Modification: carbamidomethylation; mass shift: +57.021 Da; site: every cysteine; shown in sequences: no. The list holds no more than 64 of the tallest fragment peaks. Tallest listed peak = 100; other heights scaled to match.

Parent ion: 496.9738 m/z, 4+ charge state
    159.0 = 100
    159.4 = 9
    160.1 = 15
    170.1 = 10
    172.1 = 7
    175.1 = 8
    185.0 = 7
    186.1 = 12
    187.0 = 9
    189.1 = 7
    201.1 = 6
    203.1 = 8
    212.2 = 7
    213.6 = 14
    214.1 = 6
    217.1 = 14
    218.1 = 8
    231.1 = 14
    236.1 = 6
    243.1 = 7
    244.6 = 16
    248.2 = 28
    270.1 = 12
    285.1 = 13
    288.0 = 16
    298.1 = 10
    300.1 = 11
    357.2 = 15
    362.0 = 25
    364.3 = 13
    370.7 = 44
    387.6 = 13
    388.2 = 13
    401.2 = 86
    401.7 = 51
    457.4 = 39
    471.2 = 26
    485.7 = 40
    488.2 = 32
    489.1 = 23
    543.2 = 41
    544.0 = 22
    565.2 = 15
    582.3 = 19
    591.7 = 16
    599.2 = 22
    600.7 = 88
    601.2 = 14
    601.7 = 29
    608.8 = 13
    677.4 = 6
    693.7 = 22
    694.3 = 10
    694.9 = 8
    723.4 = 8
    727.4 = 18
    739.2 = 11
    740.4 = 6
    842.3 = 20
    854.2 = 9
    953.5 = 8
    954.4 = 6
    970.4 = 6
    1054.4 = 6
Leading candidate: GGKGGNQWDDGADHENVTK
Reliability: high, 99%
Alternative assignments: n/a
Mods: none
Intensity explained: 50%
Cleavages seen: 12 of 18
Observed mass: 1983.866 Da
Peak identities:
* 159.0 = imm W
* 231.1 = y(2)-NH3 or y(4)²⁺
* 236.1 = b(6)²⁺
* 243.1 = b(3)
* 248.2 = y(2)
* 300.1 = b(4)
* 357.2 = b(5)
* 364.3 = y(6)²⁺
* 401.2 = y(11)³⁺
* 457.4 = y(8)²⁺
* 471.2 = b(6)
* 485.7 = y(9)²⁺
* 543.2 = y(10)²⁺
* 599.2 = b(7)
* 600.7 = y(11)²⁺
* 693.7 = y(12)²⁺
* 727.4 = y(6)
* 842.3 = y(7)
* 953.5 = y(9)-NH3
* 970.4 = y(9)
* 1054.4 = b(11)-H2O

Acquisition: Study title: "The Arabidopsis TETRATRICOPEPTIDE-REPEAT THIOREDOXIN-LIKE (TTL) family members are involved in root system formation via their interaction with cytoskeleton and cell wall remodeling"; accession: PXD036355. Organism of origin: Arabidopsis thaliana. Conditions of this sample: material: seedlings (2-week-old); extract: anti-GFP immunoprecipitate. The enzyme used for digestion was trypsin. Acquisition was done on Orbitrap Fusion. The fragment scans are low resolution (about ±0.5 m/z).